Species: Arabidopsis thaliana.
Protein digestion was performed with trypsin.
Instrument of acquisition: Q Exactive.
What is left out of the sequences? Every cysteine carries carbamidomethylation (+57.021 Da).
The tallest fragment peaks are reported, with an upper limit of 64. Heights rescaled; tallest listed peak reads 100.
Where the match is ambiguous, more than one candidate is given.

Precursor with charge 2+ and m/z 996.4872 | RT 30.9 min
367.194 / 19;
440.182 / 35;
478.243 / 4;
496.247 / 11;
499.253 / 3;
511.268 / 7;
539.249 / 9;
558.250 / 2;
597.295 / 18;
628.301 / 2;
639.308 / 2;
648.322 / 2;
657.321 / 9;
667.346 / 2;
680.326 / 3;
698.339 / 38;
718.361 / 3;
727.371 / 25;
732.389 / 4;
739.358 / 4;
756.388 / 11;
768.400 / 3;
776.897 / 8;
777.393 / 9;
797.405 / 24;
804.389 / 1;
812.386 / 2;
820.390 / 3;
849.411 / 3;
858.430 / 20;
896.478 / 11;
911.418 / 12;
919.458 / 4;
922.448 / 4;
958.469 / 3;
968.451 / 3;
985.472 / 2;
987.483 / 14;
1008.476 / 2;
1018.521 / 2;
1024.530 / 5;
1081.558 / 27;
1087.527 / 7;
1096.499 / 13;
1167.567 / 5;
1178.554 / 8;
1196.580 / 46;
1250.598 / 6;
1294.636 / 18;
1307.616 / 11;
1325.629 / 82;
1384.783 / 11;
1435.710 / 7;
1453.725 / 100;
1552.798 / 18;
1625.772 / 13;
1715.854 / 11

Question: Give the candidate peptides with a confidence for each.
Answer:
1. FEYVKEDGQVVTTEYGK | 99%

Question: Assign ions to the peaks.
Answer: y3 (367.194); b3 (440.182); y4 (496.247); b4 (539.249); y5 (597.295); b11-NH3²⁺ (639.308); b5 (667.346); y6-H2O (680.326); y6 (698.339); y13-H2O²⁺ (718.361); y13²⁺ (727.371); y14²⁺ (776.897); y14²⁺ 13C (777.393); y7 (797.405); b14-H2O²⁺ (804.389); y15²⁺ (858.430); y8 (896.478); b7 (911.418); b8 (968.451); prec-H2O²⁺ (987.483); y9 (1024.530); y10 (1081.558); b9 (1096.499); b10-NH3 (1178.554); y11 (1196.580); b11 (1294.636); y12-H2O (1307.616); y12 (1325.629); y13-H2O (1435.710); y13 (1453.725); y14 (1552.798); b14 (1625.772); y15 (1715.854)

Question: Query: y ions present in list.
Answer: y3, y4, y5, y6, y7, y8, y9, y10, y11, y12, y13, y14 and y15.

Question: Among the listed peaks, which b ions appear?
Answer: b3, b4, b5, b7, b8, b9, b11 and b14.

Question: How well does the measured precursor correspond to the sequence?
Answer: Since the calculated m/z is 996.4835, the error works out to +3.7 ppm.